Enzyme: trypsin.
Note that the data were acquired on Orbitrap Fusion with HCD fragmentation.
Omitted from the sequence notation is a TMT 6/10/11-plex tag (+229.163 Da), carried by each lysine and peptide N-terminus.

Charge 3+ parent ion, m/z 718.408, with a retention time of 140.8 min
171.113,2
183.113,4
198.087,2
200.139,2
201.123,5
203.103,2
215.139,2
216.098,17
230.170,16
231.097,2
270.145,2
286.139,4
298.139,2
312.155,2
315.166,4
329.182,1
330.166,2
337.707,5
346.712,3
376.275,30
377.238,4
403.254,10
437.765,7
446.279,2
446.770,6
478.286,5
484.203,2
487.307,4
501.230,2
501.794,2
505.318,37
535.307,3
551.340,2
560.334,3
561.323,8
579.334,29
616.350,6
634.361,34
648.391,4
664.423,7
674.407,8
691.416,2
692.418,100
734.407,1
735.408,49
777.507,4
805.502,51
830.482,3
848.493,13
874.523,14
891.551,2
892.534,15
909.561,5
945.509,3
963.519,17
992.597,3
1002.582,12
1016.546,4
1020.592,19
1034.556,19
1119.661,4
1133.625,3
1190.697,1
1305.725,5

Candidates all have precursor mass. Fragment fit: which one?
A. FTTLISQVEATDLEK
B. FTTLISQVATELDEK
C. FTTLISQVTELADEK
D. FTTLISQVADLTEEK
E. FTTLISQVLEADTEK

Result: D, FTTLISQVADLTEEK.

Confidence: 0.99
Annotated peaks: 376.275 = y1; 505.318 = y2; 634.361 = y3; 735.408 = y4; 848.493 = y5; 963.519 = y6; 1034.556 = y7; 1133.625 = y8; 377.238 = b1; 478.286 = b2; 579.334 = b3; 692.418 = b4; 805.502 = b5; 892.534 = b6; 1020.592 = b7; 1119.661 = b8; 1190.697 = b9; 1305.725 = b10; 487.307 = y2-H2O; 616.350 = y3-H2O; 830.482 = y5-H2O; 945.509 = y6-H2O; 1016.546 = y7-H2O; 561.323 = b3-H2O; 674.407 = b4-H2O; 874.523 = b6-H2O; 1002.582 = b7-H2O; 551.340 = a3; 664.423 = a4; 777.507 = a5; 992.597 = a7; 171.113 = int VA; 183.113 = int IS-H2O; 198.087 = int SQ-H2O; 201.123 = int IS; 203.103 = int TT; 215.139 = int TL; 216.098 = int SQ; 231.097 = int TE; 286.139 = int VAD; 312.155 = int DLT-H2O; 315.166 = int SQV; 329.182 = int ISQ; 330.166 = int DLT; 230.170 = tag ion